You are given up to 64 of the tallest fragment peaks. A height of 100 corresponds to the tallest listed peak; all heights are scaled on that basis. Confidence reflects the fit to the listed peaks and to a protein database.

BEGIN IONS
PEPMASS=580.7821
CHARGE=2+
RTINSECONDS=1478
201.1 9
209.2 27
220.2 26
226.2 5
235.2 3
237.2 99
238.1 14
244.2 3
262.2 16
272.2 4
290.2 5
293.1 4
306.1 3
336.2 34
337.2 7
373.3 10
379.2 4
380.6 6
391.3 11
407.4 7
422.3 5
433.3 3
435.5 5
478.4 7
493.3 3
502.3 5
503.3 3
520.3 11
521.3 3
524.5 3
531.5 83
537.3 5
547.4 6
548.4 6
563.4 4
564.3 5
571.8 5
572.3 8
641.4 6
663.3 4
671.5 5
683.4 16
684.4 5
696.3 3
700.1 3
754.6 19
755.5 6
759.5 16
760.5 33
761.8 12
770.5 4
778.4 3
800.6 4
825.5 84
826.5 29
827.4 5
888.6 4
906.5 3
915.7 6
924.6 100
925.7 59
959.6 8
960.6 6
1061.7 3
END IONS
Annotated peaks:
y2 +DK	262.2
y3 +E	391.3
y4 +E	520.3
y5 +Y	683.4
y6 +A	754.6
y7 +A	825.5
y8 +V	924.6
y9 +H	1061.7
y9++	531.5
b2 +VH	237.2
b3 +V	336.2
b4 +A	407.4
b5 +A	478.4
b6 +Y	641.4
b7 +E	770.5
y2-H2O	244.2
y3-H2O	373.3
y4-H2O	502.3
y8-H2O	906.5
b2-NH3	220.2
a2	209.2
y4 iso1	521.3
y5 iso1	684.4
y6 iso1	755.5
y7 iso1	826.5
y8 iso1	925.7
Sequences that fit:
#1 VHVAAYEEDK - 0.99
Calculated monoisotopic mass: 1159.5510 Da; Intensity explained: 74%; Cleavages seen: 8 of 9; Precursor neutral mass: 1159.550 Da; Termini: one end was not made by the enzyme; Order not shown by the fragments: D9-K10

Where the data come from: The sample under study is from Arabidopsis thaliana. Sample details: genotype: DCS4 overexpression (Flag tag); treatment: immunoprecipitation bait DCS4 (Flag tag). The proteins were cleaved with trypsin. Measured on Orbitrap Fusion (HCD). Fragment m/z values are accurate only to about 0.5.